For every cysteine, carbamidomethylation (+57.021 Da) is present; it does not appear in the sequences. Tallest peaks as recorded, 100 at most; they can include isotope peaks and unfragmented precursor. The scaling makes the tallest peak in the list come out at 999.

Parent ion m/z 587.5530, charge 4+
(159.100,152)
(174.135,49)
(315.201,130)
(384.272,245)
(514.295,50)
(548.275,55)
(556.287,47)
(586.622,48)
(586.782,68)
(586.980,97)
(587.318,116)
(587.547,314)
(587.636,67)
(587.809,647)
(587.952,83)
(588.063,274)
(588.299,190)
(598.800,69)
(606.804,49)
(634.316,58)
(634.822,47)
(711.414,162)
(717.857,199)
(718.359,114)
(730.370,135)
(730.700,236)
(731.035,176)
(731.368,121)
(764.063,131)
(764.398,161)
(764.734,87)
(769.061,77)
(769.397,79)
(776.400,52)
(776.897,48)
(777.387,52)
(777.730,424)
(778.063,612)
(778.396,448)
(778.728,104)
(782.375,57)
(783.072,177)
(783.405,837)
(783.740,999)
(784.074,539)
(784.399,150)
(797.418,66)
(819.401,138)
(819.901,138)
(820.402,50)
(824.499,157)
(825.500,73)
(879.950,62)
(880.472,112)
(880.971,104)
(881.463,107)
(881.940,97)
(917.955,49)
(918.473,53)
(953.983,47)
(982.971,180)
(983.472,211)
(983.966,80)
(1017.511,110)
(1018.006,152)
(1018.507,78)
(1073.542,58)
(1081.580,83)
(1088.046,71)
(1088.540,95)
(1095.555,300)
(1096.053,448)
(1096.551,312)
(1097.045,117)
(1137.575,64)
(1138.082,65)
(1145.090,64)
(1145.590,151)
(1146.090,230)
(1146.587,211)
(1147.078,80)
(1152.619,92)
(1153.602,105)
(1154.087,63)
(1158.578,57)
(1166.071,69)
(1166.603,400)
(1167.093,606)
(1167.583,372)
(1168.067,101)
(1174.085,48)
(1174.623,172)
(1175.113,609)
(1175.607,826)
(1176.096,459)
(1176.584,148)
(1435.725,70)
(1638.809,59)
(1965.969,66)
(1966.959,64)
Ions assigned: [(159.100, "z1+ +R"), (315.201, "z2+ +R"), (514.295, "z5+ +AAG"), (797.418, "z8+ +EPG"), (1095.555, "z12+"), (548.275, "z12++"), (598.800, "z13++ +T"), (634.316, "z14++ +A"), (819.401, "z17++ +LCP"), (982.971, "z20++ +EPT"), (1088.046, "z22++ +LP"), (174.135, "c1+ +R"), (384.272, "c3+ +LP"), (711.414, "c6+ +EPT"), (824.499, "c7+ +L"), (1081.580, "c9+ +CP"), (917.955, "c18++"), (1017.511, "c21++ +AAG"), (730.700, "c22+++ +R"), (1096.551, "z12+H+"), (1638.809, "z17+H+"), (783.072, "p+++"), (634.822, "z14++ isotope"), (731.035, "c22+++ isotope"), (731.368, "c22+++ 2nd isotope"), (819.901, "z17++ isotope"), (820.402, "z17++ 2nd isotope"), (825.500, "c7+ isotope"), (983.472, "z20++ isotope"), (983.966, "z20++ 2nd isotope"), (1018.006, "c21++ isotope"), (1018.507, "c21++ 2nd isotope"), (1088.540, "z22++ isotope")]
Leading candidate: RLPEPTLCPATGGSPEPGAAGRR (prob. 0.99)
Modifications: only the fixed ones
Elemental formula: C98H163N33O32S
Precursor error: -1.4 ppm
Matched intensity: 23%
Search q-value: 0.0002
Source protein: Voltage-dependent R-type calcium channel subunit alpha (Cacna1e, A0A571BF18)
Species: Mus musculus
Measured neutral mass: 2346.183 Da
Residues the ladder does not order: L2-P3, E4-T6, C8-P9, G12-P15, E16-G18, A19-G21

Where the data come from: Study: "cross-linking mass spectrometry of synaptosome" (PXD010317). The sample was obtained from Mus musculus. Experimental condition: run type: fraction series; strain: C57BL/6; material: hippocampus; extract: synaptosome fraction; treatment: DSSO cross-linking; fraction: SCX fraction 19. For digestion, trypsin was used. Run on LTQ Orbitrap Elite, fragmented with ETD.